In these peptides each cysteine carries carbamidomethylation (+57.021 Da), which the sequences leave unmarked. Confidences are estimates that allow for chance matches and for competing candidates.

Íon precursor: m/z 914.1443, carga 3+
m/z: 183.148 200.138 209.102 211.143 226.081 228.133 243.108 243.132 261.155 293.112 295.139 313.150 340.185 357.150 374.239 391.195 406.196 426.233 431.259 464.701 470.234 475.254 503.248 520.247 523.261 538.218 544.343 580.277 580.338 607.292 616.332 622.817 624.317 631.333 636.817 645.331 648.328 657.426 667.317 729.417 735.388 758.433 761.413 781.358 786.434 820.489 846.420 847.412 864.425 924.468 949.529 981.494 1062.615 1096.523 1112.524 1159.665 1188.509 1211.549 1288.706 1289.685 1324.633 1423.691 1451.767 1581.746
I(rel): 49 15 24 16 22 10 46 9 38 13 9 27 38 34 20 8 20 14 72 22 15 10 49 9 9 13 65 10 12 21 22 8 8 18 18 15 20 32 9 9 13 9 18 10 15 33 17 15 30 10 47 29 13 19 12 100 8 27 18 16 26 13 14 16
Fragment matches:
- y(3), 261.155
- y(4), 374.239
- y(5), 431.259
- y(6), 544.343
- y(7), 657.426
- y(8), 820.489
- y(9), 949.529
- y(10), 1062.615
- y(11), 1159.665
- y(11) 2+, 580.338
- y(12), 1288.706
- y(13), 1451.767
- b(2), 243.108
- b(3), 357.150
- b(4), 470.234
- b(5), 607.292
- b(6), 735.388
- b(7), 864.425
- b(11) 2+, 645.331
- b(13), 1581.746
- b(2)-NH3, 226.081
- b(7)-H2O, 846.420
- b(10)-NH3 2+, 580.277
- b(11)-NH3 2+, 636.817
- internal-PI-CO, 183.148
- internal-NI-CO, 200.138
- internal-PI, 211.143
- internal-NI, 228.133
- internal-IE, 243.132
- internal-YE, 293.112
- internal-PTN-H2O, 295.139
- internal-PTN, 313.150
- internal-EPI, 340.185
- internal-NLY, 391.195
- internal-LYE, 406.196
- internal-PTNL, 426.233
- internal-LYEP, 503.248
- internal-PIEYI, 616.332
- internal-PIEYIL, 729.417
Proposed sequence: NQNIHKEPTNLYEPIEYILGLGGK, probability 0.99
Molecular formula: C124H194N32O38
Calculated mass: 2739.4232 Da
Precursor error: -4.4 ppm
Share of listed intensity explained: 73%
Observed mass: 2739.411 Da
Order not fixed by the main ion series: N1-Q2, P8-L11, G22-K24
Probable second peptide in the scan: AHPDVFNM(+15.99)M(+15.99)LQVLDDGYLTDSLGR, charge 3, m/z 913.76; its peaks: b(2) 209.102, b(5) 520.247, y(6) 648.328, b(6) 667.317, y(7) 761.413, b(7) 781.358, y(8) 924.468, y(9) 981.494, y(10) 1096.523, b(10) 1188.509, y(11) 1211.549, y(12) 1324.633, y(13) 1423.691

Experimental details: Source species: Flavobacterium johnsoniae UW101. Sample conditions: strain: UW101; material: soluble fraction; extract: SDS-PAGE gel bands, trypsin digest. Digestion: trypsin. MS instrument: Orbitrap Fusion Lumos.